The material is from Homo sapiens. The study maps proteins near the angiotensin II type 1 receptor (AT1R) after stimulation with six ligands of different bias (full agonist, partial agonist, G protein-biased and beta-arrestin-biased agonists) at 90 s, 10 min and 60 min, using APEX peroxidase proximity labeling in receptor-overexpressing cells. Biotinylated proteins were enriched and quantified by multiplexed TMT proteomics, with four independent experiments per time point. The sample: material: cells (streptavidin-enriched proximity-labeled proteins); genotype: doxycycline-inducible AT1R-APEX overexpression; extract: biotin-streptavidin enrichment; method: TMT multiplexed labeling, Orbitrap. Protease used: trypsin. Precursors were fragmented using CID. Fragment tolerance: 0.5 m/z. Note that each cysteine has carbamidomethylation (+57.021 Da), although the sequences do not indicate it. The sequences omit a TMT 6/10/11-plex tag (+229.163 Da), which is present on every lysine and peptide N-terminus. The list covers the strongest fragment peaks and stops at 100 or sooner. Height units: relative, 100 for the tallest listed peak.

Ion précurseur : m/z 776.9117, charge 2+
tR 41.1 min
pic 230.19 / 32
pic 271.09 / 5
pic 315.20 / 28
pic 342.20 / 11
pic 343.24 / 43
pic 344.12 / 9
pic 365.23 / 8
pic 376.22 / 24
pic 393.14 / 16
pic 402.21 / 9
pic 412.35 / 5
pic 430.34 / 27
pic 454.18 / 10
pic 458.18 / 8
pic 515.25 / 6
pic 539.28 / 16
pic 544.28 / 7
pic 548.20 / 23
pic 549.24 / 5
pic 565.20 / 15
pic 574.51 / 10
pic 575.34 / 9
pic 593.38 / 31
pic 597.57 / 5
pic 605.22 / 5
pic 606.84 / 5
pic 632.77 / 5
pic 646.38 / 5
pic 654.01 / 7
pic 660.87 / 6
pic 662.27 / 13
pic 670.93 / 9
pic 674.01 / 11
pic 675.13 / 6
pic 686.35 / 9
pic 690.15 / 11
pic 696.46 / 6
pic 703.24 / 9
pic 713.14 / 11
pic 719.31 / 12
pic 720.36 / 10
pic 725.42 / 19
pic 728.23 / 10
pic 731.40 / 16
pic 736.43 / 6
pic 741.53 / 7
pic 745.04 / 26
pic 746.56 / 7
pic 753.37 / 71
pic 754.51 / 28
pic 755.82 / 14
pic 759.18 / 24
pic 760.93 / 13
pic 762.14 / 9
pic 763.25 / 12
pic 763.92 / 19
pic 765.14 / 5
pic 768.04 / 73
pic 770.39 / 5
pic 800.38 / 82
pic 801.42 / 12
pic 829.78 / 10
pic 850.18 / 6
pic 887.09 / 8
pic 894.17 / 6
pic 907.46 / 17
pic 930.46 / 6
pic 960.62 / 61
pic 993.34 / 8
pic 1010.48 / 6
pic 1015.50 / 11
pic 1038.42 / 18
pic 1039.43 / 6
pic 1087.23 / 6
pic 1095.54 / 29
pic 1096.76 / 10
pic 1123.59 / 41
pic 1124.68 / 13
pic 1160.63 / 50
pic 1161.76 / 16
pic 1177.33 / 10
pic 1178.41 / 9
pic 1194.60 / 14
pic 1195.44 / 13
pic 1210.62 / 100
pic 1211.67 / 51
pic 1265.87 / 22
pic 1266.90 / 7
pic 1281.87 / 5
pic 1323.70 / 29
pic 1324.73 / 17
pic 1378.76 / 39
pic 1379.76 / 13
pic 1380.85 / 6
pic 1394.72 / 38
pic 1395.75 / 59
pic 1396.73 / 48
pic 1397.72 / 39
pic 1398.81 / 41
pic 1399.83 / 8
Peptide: LSYCPGMGVALR [very strong, 99%]
Mods: only the fixed ones; Molecular formula: C65[13C]4H114N17[15N]O18S2; Explained intensity: 47%; Bonds covered: 9 of 11; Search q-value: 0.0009; Peptide ends: one end was not made by the enzyme; Residues whose order the peaks leave open: P5-G6, A10-L11
Fragment assignments:
315.20,a1
342.20,y3-NH3
343.24,b1
412.35,b2-H2O
430.34,b2
515.25,y5
593.38,b3
646.38,y6
686.35,y7-NH3
725.42,a4
736.43,b4-NH3
753.37,b4
754.51,b4 iso1
768.04,parent-H2O++
800.38,y8
801.42,y8 iso1
907.46,b6
960.62,y9
1010.48,a7
1038.42,b7
1039.43,b7 iso1
1095.54,b8
1123.59,y10
1124.68,y10 iso1
1194.60,b9
1195.44,b9 iso1
1210.62,y11
1211.67,y11 iso1
1378.76,b11
1379.76,b11 iso1